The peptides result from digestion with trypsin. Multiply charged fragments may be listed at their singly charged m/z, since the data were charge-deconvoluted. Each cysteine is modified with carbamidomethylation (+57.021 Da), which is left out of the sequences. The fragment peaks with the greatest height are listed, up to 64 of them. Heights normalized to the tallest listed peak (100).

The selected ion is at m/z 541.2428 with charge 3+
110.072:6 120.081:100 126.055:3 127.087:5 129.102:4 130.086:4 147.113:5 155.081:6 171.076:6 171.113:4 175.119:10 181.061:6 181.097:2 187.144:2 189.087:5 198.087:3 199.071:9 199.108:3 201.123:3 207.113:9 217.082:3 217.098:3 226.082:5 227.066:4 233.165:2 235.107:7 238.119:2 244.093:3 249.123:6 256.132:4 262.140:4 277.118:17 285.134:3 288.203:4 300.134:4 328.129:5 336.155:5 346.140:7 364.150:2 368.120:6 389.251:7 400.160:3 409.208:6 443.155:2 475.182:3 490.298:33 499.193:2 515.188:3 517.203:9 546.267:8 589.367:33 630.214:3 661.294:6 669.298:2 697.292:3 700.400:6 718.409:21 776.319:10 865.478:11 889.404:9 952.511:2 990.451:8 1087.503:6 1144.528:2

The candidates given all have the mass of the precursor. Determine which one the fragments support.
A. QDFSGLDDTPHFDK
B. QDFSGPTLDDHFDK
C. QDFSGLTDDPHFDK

B, which is QDFSGPTLDDHFDK. The number of matched b and y ions is 7 for A, 11 for B and 7 for C.

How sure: high, 99%
Matched peaks:
mz,ion
110.072,immonium H
120.081,immonium F
129.102,y1-H2O
130.086,y1-NH3
147.113,y1
226.082,b2-H2O
227.066,b2-NH3
244.093,b2
262.140,y2
368.120,int(DDH)
400.160,int(DHF)
409.208,y3
515.188,int(DDHF)
517.203,b5-H2O
546.267,y4
661.294,y5
776.319,y6
889.404,y7
990.451,y8
1087.503,y9
1144.528,y10